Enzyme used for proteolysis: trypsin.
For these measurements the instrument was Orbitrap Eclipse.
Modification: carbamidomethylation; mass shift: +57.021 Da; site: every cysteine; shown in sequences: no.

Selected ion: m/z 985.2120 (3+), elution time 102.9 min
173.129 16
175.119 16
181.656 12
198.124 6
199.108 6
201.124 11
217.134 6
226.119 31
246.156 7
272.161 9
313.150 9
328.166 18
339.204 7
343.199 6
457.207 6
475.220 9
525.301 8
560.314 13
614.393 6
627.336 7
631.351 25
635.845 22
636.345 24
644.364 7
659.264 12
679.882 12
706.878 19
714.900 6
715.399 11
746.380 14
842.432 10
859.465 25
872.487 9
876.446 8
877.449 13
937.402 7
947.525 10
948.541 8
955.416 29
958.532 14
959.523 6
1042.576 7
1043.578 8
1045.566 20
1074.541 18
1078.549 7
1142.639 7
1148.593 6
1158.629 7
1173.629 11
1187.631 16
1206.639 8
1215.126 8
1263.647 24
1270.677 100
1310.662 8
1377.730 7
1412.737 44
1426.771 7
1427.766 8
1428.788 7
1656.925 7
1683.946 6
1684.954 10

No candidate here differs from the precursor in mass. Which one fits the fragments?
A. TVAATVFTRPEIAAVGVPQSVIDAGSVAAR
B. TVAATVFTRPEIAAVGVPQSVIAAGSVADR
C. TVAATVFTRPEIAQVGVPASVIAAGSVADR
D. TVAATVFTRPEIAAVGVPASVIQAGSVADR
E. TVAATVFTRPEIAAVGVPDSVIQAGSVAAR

A, namely TVAATVFTRPEIAAVGVPQSVIDAGSVAAR. b and y ions matched in the spectrum: 19 for A, 16 for B, 11 for C, 12 for D and 16 for E.

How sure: 99%
Fragment annotation: a2 at 173.129 | y1 at 175.119 | int(PQ-CO) at 198.124 | b2 at 201.124 | int(PQ) at 226.119 | y2 at 246.156 | b3 at 272.161 | int(PQS) at 313.150 | b4 at 343.199 | b6-H2O at 525.301 | y6 at 560.314 | y7 at 631.351 | y13++ at 635.845 | y13++ 13C at 636.345 | b14++ at 714.900 | y8 at 746.380 | y9-NH3 at 842.432 | y9 at 859.465 | b9 at 947.525 | y10 at 958.532 | y11 at 1045.566 | b11 at 1173.629 | y13 at 1270.677 | y15 at 1426.771 | y15 13C at 1427.766 | b14 at 1428.788 | b17 at 1683.946 | b17 13C at 1684.954